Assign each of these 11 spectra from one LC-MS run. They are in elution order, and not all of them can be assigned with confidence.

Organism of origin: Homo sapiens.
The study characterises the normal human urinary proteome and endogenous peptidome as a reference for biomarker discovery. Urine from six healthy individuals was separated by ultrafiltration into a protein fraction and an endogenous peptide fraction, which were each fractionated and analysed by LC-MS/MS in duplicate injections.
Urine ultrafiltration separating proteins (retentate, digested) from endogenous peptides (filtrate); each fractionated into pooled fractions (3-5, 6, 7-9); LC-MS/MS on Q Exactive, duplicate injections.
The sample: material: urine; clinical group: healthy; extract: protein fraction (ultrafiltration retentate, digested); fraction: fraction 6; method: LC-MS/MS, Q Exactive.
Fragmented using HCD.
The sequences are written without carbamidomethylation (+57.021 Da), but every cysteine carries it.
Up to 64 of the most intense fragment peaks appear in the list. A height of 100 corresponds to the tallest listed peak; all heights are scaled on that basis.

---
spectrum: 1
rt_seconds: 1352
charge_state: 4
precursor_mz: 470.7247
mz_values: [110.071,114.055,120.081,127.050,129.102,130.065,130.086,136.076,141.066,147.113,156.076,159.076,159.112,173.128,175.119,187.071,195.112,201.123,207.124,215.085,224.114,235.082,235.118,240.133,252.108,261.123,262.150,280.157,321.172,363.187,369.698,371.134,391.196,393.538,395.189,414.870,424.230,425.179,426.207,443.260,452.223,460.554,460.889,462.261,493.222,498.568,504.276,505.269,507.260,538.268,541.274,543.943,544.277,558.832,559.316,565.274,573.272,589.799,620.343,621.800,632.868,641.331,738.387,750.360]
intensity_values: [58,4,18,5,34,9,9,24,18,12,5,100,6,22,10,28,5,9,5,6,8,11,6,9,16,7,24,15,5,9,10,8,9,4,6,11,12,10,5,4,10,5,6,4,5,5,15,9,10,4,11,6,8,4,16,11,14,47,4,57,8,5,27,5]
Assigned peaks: 110.071 is immonium H | 136.076 is immonium Y | 159.076 is a2 | 173.128 is internal SL-CO | 175.119 is y1 | 187.071 is b2 | 195.112 is internal PP | 201.123 is internal SL | 207.124 is internal HP-CO | 224.114 is internal NH-CO | 235.118 is internal HP | 252.108 is internal NH | 261.123 is internal PY | 262.150 is y2 | 321.172 is y5(2+) | 369.698 is y6(2+) | 391.196 is y3 | 414.870 is y10(3+) | 452.223 is internal SLNH | 460.554 is y11(3+) | 460.889 is y11(3+) M+1 | 498.568 is y12(3+) | 504.276 is y4 | 541.274 is y9-CH4SO(2+) | 565.274 is y14(3+) | 573.272 is y9(2+) | 589.799 is y10-CH4SO(2+) | 621.800 is y10(2+) | 641.331 is y5 | 738.387 is y6
Rank 1: DASLNHPPYM[+15.9949]PHLESR
Estimated probability: 99%
Mods: oxidation on M10
Chemical formula: C81H122N24O26S
Monoisotopic mass: 1878.8683 Da
Observed mass: 1878.870 Da
Order not fixed by the main ion series: D1-A2, S3-L4, P8-M10

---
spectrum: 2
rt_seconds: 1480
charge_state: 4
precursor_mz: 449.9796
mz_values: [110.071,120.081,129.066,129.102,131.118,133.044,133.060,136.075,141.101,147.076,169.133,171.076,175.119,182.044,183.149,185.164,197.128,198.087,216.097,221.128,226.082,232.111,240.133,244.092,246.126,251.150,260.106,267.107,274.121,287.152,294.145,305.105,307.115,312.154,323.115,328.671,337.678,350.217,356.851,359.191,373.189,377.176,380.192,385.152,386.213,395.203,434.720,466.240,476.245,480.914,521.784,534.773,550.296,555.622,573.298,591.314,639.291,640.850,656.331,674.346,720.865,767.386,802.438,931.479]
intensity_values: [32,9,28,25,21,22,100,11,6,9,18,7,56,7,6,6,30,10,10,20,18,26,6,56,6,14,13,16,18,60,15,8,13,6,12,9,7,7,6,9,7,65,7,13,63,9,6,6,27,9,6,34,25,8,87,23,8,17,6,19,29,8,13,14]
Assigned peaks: 110.071 is immonium H | 133.044 is immonium C(cam) | 169.133 is internal PV-CO | 175.119 is y1 | 197.128 is internal PV | 216.097 is a2 | 226.082 is b2-H2O | 232.111 is internal CV-CO | 244.092 is b2 | 246.126 is internal LC-CO | 251.150 is internal LH | 260.106 is internal CV | 267.107 is internal HE | 274.121 is internal LC | 287.152 is y5(2+) | 328.671 is y6-H2O(2+) | 337.678 is y6(2+) | 350.217 is internal VLH | 356.851 is y9(3+) | 359.191 is internal EKT | 373.189 is internal LCV | 377.176 is y3 | 380.192 is internal LHE | 395.203 is internal HEK | 466.240 is y8(2+) | 476.245 is y4 | 480.914 is y12(3+) | 534.773 is y9(2+) | 573.298 is y5 | 591.314 is y10(2+) | 640.850 is y11(2+) | 656.331 is y6-H2O | 674.346 is y6 | 720.865 is y12(2+) | 802.438 is y7 | 931.479 is y8
Rank 1: N[+0.9840]QLCVLHEKTPVSDR
Estimated probability: 60%
Next best: NQ[+0.9840]LCVLHEKTPVSDR, 40%
Same sequence; the site is what is uncertain.
Observed mass: 1795.889 Da

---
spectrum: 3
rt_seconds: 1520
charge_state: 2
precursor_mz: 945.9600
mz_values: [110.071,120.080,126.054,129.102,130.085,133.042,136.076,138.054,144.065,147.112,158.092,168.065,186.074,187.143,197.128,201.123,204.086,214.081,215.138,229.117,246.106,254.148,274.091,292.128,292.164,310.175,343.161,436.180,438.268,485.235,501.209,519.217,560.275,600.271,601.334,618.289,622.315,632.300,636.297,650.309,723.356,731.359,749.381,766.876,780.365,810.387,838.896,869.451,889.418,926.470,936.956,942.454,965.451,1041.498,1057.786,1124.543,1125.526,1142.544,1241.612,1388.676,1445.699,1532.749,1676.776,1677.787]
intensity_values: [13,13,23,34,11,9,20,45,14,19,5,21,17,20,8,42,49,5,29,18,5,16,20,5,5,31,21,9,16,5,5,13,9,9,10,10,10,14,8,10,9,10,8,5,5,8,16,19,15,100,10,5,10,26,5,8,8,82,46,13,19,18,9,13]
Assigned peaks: 120.080 is immonium F | 129.102 is y1-H2O | 130.085 is y1-NH3 | 136.076 is immonium Y | 147.112 is y1 | 187.143 is a2 | 197.128 is b2-H2O | 201.123 is internal VT | 215.138 is b2 | 246.106 is internal TGS | 254.148 is b3-H2O | 292.128 is internal SGF | 292.164 is y2-H2O | 310.175 is y2 | 438.268 is y3 | 485.235 is b6-H2O | 601.334 is y4 | 622.315 is a7 | 632.300 is b7-H2O | 650.309 is b7 | 723.356 is y13(2+) | 749.381 is b8 | 766.876 is y14(2+) | 810.387 is y15(2+) | 838.896 is y16(2+) | 869.451 is y7 | 889.418 is y17(2+) | 926.470 is y8 | 936.956 is parent-H2O(2+) | 965.451 is b10 | 1041.498 is y9 | 1124.543 is y10-H2O | 1125.526 is y10-NH3 | 1142.544 is y10 | 1241.612 is y11 | 1388.676 is y12 | 1445.699 is y13 | 1532.749 is y14 | 1676.776 is y16 | 1677.787 is y16 M+1
Rank 1: LTGSSGFVTDGPGNYKYK
Estimated probability: 90%
Mods: none
Chemical formula: C85H127N21O28
Monoisotopic mass: 1889.9159 Da
Observed mass: 1889.905 Da
Order not fixed by the main ion series: P12-N14

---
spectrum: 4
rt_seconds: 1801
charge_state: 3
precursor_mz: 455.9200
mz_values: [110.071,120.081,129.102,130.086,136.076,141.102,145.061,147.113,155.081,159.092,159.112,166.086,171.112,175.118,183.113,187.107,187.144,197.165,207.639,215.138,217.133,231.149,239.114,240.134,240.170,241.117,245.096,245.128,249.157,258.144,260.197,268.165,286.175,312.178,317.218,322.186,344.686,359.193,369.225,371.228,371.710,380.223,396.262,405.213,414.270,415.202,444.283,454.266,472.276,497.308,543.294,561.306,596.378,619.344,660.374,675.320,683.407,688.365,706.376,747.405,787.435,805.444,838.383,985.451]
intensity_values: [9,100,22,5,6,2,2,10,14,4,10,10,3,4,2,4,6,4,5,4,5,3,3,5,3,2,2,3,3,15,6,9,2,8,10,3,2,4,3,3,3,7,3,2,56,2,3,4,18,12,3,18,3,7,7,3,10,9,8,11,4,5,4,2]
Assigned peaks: 120.081 is immonium F | 129.102 is y1-H2O | 130.086 is y1-NH3 | 147.113 is y1 | 155.081 is internal PG | 159.112 is y3(2+) | 171.112 is internal GL | 187.107 is internal SV | 187.144 is internal TL-CO | 207.639 is y4(2+) | 215.138 is internal TL | 240.134 is b2-H2O | 241.117 is b2-NH3 | 245.096 is internal M[+15.9949]P | 258.144 is b2 | 260.197 is y2 | 268.165 is internal PGL | 317.218 is y3 | 344.686 is b6-H2O(2+) | 359.193 is b3 | 396.262 is y4-H2O | 414.270 is y4 | 415.202 is internal M[+15.9949]PGL | 444.283 is a4 | 454.266 is b4-H2O | 472.276 is b4 | 497.308 is y5-CH4SO | 561.306 is y5 | 596.378 is y6-CH4SO | 619.344 is b5 | 660.374 is y6 | 683.407 is y7-CH4SO | 688.365 is b6-H2O | 706.376 is b6 | 747.405 is y7 | 787.435 is b7-H2O | 805.444 is b7
Rank 1: KETLFSVM[+15.9949]PGLK
Estimated probability: 99%
Mods: oxidation on M8
Chemical formula: C62H104N14O18S
Monoisotopic mass: 1364.7374 Da
Observed mass: 1364.738 Da
Order not fixed by the main ion series: K1-E2

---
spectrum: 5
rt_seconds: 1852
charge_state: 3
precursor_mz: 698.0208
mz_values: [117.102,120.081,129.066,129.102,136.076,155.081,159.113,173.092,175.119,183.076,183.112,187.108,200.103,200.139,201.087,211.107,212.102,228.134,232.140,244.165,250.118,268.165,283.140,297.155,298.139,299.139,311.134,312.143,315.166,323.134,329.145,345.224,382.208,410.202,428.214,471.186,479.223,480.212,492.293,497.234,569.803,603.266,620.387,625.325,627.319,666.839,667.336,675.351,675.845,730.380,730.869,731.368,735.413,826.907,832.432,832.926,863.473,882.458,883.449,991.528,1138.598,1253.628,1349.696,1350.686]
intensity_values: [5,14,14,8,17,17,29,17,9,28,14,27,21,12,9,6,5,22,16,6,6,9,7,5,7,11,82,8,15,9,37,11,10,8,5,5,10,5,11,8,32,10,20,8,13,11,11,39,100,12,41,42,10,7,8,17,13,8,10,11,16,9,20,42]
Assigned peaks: 120.081 is immonium F | 159.113 is internal VS-CO | 173.092 is a2 | 175.119 is y1 | 183.076 is b2-H2O | 187.108 is internal VS | 200.103 is internal AQ | 200.139 is internal QV-CO | 201.087 is b2 | 228.134 is internal QV | 232.140 is y2 | 297.155 is internal QVS-H2O | 311.134 is b3-H2O | 315.166 is internal QVS | 329.145 is b3 | 345.224 is y3 | 410.202 is b4-H2O | 428.214 is b4 | 492.293 is y4 | 497.234 is b5-H2O | 569.803 is y9(2+) | 620.387 is y5 | 627.319 is y10(2+) | 666.839 is y11-H2O(2+) | 667.336 is y11-NH3(2+) | 675.845 is y11(2+) | 730.869 is y12-H2O(2+) | 731.368 is y12-H2O(2+) M+1 | 735.413 is y6 | 832.926 is y14(2+) | 863.473 is y7 | 882.458 is y15(2+) | 991.528 is y8 | 1138.598 is y9 | 1253.628 is y10 | 1350.686 is y11
Rank 1: EAQVSVQPN[+0.9840]FQQDKFLGR
Estimated probability: 98%
Mods: deamidation on N9
Chemical formula: C92H142N26O30
Monoisotopic mass: 2091.0385 Da
Observed mass: 2091.041 Da
Order not fixed by the main ion series: E1-A2, S5-Q7

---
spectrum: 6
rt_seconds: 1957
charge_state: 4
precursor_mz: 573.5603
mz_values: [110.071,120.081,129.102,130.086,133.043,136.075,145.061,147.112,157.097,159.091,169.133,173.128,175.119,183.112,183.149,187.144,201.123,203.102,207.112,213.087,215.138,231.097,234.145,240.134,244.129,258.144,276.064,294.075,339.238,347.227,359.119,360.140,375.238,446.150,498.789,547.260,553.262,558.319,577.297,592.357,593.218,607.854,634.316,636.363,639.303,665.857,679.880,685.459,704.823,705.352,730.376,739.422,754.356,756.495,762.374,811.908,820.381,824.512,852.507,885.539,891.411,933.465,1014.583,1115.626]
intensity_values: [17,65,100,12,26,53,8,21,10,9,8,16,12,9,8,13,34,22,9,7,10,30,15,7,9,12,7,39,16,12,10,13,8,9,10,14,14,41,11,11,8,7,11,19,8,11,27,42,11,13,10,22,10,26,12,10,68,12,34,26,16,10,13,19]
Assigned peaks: 120.081 is immonium F | 129.102 is y1-H2O | 130.086 is y1-NH3 | 147.112 is y1 | 234.145 is y2 | 240.134 is internal LSG-H2O | 244.129 is internal SGV | 258.144 is internal LSG | 339.238 is internal PLK | 347.227 is y3 | 359.119 is internal N[+0.9840]GAD | 360.140 is internal TEE | 375.238 is b3 | 498.789 is y9-H2O(2+) | 558.319 is y10(2+) | 577.297 is b5 | 607.854 is y11(2+) | 634.316 is b6 | 636.363 is y12(2+) | 679.880 is y13(2+) | 685.459 is y6 | 705.352 is b7 | 756.495 is y7 | 820.381 is b8 | 885.539 is y8 | 933.465 is b9 | 1014.583 is y9 | 1115.626 is y10
Rank 1: KVFSN[+0.9840]GADLSGVTEEAPLKLSK
Estimated probability: 99%
Mods: deamidation on N5
Chemical formula: C101H167N25O35
Monoisotopic mass: 2290.2056 Da
Observed mass: 2290.212 Da
Order not fixed by the main ion series: K1-F3, S4-N5, P17-K19

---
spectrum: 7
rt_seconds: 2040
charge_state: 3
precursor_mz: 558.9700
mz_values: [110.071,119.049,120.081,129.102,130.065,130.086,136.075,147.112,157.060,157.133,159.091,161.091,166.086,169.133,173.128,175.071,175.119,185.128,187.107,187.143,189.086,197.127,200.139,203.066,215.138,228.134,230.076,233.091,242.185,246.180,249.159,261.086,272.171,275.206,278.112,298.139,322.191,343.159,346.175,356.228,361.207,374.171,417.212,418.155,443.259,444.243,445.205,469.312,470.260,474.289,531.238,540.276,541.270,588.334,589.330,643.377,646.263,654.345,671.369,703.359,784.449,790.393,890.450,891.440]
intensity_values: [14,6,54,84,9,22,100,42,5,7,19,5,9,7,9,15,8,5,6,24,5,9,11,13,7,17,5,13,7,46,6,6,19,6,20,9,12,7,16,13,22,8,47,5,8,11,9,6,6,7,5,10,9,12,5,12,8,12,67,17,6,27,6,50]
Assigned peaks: 129.102 is y1-H2O | 130.086 is y1-NH3 | 147.112 is y1 | 175.071 is a2 | 203.066 is b2 | 246.180 is y2 | 298.139 is b3-H2O | 343.159 is internal N[+0.9840]NI | 356.228 is internal LKN | 361.207 is y3 | 418.155 is internal TSN[+0.9840]N | 443.259 is b8(2+) | 444.243 is b4 | 469.312 is internal LKNI | 474.289 is y4 | 540.276 is b5-H2O | 588.334 is y5 | 643.377 is a6 | 654.345 is b6-NH3 | 671.369 is b6 | 703.359 is y6 | 784.449 is b7 | 790.393 is y7 | 891.440 is y8
Rank 1: DSLKNILTSN[+0.9840]NIDVK
Estimated probability: 90%
Next best: DSLKNILTSNN[+0.9840]IDVK, 5%
Same sequence; the site is what is uncertain.
Mods: deamidation on N10
Chemical formula: C71H123N19O27
Monoisotopic mass: 1673.8836 Da
Observed mass: 1673.888 Da
Order not fixed by the main ion series: D1-S2, L3-K4, N5-I6

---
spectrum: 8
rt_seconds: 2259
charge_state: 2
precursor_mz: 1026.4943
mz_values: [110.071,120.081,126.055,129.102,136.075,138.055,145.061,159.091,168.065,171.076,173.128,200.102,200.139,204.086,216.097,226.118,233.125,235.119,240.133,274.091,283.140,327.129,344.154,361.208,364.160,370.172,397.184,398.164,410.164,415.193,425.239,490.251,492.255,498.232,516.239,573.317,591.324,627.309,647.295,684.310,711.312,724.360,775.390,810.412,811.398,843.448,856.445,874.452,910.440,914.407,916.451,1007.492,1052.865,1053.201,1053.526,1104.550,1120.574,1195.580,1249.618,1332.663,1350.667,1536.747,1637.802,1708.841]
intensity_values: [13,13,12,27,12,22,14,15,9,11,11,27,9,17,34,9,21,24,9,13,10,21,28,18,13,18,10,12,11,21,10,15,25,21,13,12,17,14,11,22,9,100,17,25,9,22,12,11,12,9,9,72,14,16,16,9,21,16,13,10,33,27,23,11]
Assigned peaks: 110.071 is immonium H | 145.061 is b2 | 159.091 is immonium W | 200.102 is internal AQ | 216.097 is b3 | 235.119 is internal PH | 327.129 is b4-NH3 | 344.154 is b4 | 361.208 is y3 | 364.160 is internal PHE | 397.184 is b5-H2O | 398.164 is b5-NH3 | 415.193 is b5 | 490.251 is y4 | 492.255 is internal PHEK | 498.232 is b6-H2O | 516.239 is b6 | 591.324 is internal PHEKV | 627.309 is y5 | 647.295 is internal PWPHE | 684.310 is b7-H2O | 724.360 is y6 | 775.390 is internal PWPHEK | 910.440 is y7 | 914.407 is b9-H2O | 1007.492 is y8 | 1120.574 is y9 | 1249.618 is y10 | 1332.663 is y11-H2O | 1350.667 is y11 | 1536.747 is y12 | 1637.802 is y13 | 1708.841 is y14
Rank 1: SGAQATWTELPWPHEKVD
Estimated probability: 99%
Mods: none
Chemical formula: C93H134N24O29
Monoisotopic mass: 2050.9749 Da
Observed mass: 2050.974 Da
Order not fixed by the main ion series: S1-G2, K16-D18

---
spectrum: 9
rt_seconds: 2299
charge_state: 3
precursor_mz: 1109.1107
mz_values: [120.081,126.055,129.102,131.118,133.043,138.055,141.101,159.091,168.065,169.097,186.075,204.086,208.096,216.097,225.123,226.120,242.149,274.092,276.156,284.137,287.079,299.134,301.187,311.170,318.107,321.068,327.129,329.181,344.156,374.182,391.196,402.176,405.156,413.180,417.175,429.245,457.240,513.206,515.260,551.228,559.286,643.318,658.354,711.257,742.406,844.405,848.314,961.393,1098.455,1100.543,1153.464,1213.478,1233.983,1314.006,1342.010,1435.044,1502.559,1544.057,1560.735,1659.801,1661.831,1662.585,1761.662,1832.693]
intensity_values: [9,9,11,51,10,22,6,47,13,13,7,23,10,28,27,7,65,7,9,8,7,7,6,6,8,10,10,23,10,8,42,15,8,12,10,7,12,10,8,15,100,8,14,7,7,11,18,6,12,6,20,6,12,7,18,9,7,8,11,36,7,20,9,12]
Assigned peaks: 120.081 is immonium F | 133.043 is immonium C(cam) | 141.101 is internal PA-CO | 159.091 is immonium W | 169.097 is internal PA | 216.097 is internal QS | 225.123 is b2-NH3 | 226.120 is internal PAG | 242.149 is b2 | 301.187 is a3 | 311.170 is b3-H2O | 321.068 is internal CC | 329.181 is b3 | 344.156 is internal QSGA | 391.196 is y4 | 402.176 is internal SGAW | 405.156 is internal CPF | 429.245 is a5 | 457.240 is b5 | 551.228 is y5 | 643.318 is b6 | 711.257 is y6 | 848.314 is y7 | 961.393 is y8 | 1098.455 is y9 | 1153.464 is y19(2+) | 1213.478 is y10 | 1342.010 is y22(2+) | 1435.044 is y23(2+) | 1502.559 is y12 | 1662.585 is y13 | 1761.662 is y14 | 1832.693 is y15
Rank 1: LQSGAWGCCPFTQAVCCEDHIHCCPAGF
Estimated probability: 99%
Mods: only the fixed ones
Chemical formula: C139H201N41O43S6
Monoisotopic mass: 3324.3126 Da
Observed mass: 3324.310 Da
Order not fixed by the main ion series: L1-Q2, G4-A5, G7-C9, P10-Q13, C17-E18, P25-F28

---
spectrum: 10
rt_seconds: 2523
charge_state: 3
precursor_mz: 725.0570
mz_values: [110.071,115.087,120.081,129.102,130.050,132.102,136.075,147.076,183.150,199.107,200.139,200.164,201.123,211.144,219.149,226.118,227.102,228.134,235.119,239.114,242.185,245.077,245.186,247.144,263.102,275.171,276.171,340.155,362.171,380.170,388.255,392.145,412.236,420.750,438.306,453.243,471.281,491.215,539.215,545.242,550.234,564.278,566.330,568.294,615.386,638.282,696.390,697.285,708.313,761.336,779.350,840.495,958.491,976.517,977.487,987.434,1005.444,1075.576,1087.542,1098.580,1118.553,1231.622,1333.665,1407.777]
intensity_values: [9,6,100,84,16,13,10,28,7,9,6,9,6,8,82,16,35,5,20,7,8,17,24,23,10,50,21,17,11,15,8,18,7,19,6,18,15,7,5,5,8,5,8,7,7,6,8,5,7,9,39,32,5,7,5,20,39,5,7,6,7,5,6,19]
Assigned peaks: 120.081 is immonium F | 130.050 is y1-NH3 | 147.076 is y1 | 183.150 is internal PL-CO | 199.107 is internal EP-CO | 200.139 is internal NL-CO | 211.144 is internal PL | 219.149 is a2 | 226.118 is internal PQ | 227.102 is internal EP | 228.134 is internal NL | 242.185 is internal IK | 245.077 is internal DE | 247.144 is b2 | 263.102 is internal FD | 275.171 is y2 | 276.171 is internal FK | 362.171 is b3 | 388.255 is y3 | 392.145 is internal FDE | 412.236 is y7-NH3(2+) | 420.750 is y7(2+) | 438.306 is internal KPLV | 453.243 is internal PQNL | 491.215 is b4 | 539.215 is internal FDEF | 566.330 is internal PQNLI | 568.294 is internal PLVEE | 615.386 is y5 | 638.282 is b5 | 840.495 is y7 | 976.517 is b8 | 1075.576 is b9 | 1098.580 is y9 | 1333.665 is b11 | 1407.777 is y12
Rank 1: VFDEFKPLVEEPQNLIKQ
Estimated probability: 99%
Mods: none
Chemical formula: C101H157N23O30
Monoisotopic mass: 2172.1467 Da
Observed mass: 2172.149 Da
Order not fixed by the main ion series: V1-F2, P7-L8, P12-Q13, N14-L15

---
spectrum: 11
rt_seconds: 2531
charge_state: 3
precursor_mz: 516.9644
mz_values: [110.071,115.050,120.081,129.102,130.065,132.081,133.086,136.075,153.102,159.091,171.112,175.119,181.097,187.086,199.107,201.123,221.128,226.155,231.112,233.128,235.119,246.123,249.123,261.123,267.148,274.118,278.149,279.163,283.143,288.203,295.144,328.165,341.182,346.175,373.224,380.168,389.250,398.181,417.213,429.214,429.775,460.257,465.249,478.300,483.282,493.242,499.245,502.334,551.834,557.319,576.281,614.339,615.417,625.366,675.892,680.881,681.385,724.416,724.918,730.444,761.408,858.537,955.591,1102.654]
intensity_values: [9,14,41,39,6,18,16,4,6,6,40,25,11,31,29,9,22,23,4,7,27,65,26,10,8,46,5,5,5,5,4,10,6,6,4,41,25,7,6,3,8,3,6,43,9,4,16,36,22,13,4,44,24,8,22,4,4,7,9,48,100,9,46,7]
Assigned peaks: 120.081 is immonium F | 171.112 is a2 | 175.119 is y1 | 181.097 is b2-H2O | 199.107 is b2 | 288.203 is y2 | 328.165 is internal PTF-H2O | 341.182 is internal PKD | 346.175 is internal PTF | 373.224 is internal FPK | 389.250 is y3 | 429.214 is b4-H2O | 429.775 is y7(2+) | 478.300 is y8(2+) | 483.282 is y12(3+) | 493.242 is internal PTFF | 502.334 is y4 | 551.834 is y9(2+) | 576.281 is b5-H2O | 615.417 is y5 | 625.366 is y10(2+) | 675.892 is y11(2+) | 724.416 is y12(2+) | 724.918 is y12(2+) M+1 | 730.444 is y6 | 858.537 is y7 | 955.591 is y8 | 1102.654 is y9
Rank 1: TPTFFPKDILTLR
Estimated probability: 99%
Mods: none
Chemical formula: C74H117N17O19
Monoisotopic mass: 1547.8712 Da
Observed mass: 1547.871 Da
Order not fixed by the main ion series: none